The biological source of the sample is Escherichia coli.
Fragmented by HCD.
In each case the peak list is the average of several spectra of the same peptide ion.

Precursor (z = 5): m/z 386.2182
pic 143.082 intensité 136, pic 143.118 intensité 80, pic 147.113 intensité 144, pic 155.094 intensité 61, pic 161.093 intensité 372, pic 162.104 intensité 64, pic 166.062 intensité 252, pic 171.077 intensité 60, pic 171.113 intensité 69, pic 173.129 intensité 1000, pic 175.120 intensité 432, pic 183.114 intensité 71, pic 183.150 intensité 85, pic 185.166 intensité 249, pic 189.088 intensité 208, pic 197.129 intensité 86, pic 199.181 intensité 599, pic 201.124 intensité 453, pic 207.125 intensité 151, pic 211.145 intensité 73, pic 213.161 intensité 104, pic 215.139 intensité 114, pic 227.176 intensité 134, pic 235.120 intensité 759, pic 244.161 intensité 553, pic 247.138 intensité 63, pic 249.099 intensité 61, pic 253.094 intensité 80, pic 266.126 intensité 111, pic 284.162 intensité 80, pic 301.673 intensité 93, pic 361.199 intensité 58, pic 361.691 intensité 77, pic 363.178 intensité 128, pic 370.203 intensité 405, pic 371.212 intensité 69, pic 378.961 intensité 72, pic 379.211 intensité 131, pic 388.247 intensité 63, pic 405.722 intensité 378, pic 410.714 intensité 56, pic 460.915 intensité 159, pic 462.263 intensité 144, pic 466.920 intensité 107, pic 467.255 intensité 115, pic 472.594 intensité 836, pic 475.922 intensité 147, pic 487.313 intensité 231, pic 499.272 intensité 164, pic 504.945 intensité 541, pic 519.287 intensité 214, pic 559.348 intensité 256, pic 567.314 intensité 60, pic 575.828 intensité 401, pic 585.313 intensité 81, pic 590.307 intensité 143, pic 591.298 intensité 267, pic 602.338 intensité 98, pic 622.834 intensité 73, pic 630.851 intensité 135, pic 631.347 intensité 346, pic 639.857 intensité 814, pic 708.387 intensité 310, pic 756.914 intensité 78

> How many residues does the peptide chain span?
Number of residues: 17.

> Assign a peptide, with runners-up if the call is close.
TSLIPHQLNIAHDVGRR
Probability correct: 99%

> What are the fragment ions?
{"161.093": "a2+", "171.077": "b2-H2O+", "173.129": "internal-SL-CO", "175.120": "y1+", "183.114": "internal-SL-H2O", "183.150": "internal-IP-CO", "189.088": "b2+", "199.181": "internal-LI-CO", "201.124": "internal-SL", "207.125": "internal-PH-CO", "211.145": "internal-IP", "227.176": "internal-LI", "235.120": "internal-PH", "244.161": "y4++", "247.138": "y6+++", "253.094": "internal-HD", "266.126": "internal-HQ", "284.162": "b3-H2O+", "301.673": "y5++", "361.199": "y6-H2O++", "361.691": "y6-NH3++", "363.178": "internal-PHQ", "370.203": "y6++", "379.211": "internal-HQL", "388.247": "y3+", "405.722": "y7++", "462.263": "y8++", "472.594": "y12+++", "487.313": "y4+", "504.945": "y13+++", "519.287": "y9++", "567.314": "y10-NH3++", "575.828": "y10++", "585.313": "y5-NH3+", "590.307": "internal-PHQLN", "602.338": "y5+", "630.851": "y11-H2O++", "639.857": "y11++", "708.387": "y12++", "756.914": "y13++"}

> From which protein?
RNA polymerase-associated protein RapA (rapA, P60240), residues 152 to 168.